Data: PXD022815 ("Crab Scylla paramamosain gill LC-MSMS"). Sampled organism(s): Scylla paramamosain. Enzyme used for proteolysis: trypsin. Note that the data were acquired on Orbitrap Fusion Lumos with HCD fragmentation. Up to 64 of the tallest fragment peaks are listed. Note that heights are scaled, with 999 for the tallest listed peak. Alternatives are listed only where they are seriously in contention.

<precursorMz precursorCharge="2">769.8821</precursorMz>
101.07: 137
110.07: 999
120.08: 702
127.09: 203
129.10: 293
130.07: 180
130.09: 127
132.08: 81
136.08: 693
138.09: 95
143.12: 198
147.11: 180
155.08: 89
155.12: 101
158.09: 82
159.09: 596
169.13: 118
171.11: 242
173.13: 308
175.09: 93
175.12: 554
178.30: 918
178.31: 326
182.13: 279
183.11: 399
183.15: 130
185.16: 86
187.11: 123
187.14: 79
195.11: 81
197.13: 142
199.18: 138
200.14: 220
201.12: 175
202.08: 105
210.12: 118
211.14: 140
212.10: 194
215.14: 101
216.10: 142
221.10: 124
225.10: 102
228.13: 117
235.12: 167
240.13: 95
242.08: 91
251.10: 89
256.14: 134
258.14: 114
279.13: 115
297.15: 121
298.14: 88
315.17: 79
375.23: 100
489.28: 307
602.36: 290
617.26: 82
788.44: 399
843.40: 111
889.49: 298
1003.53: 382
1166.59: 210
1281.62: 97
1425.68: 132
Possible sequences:
1. LGSDYNTWINSLR: secure
Mods: none | Theoretical neutral mass: 1537.7525 Da | Precursor mass error: -1.9 ppm | Explained intensity: 36% | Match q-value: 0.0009 | Order not fixed by the main ion series: S11-L12
Ion assignments: {"y1": 175.12, "y3": 375.23, "y4": 489.28, "y5": 602.36, "y6": 788.44, "y7": 889.49, "y8": 1003.53, "y9": 1166.59, "y10": 1281.62, "y12": 1425.68, "b2": 171.11, "b3": 258.14, "y1-NH3": 158.09, "b3-H2O": 240.13, "a2": 143.12, "internal INS-H2O": 297.15, "internal INS": 315.17, "imm Y": 136.08, "imm W": 159.09}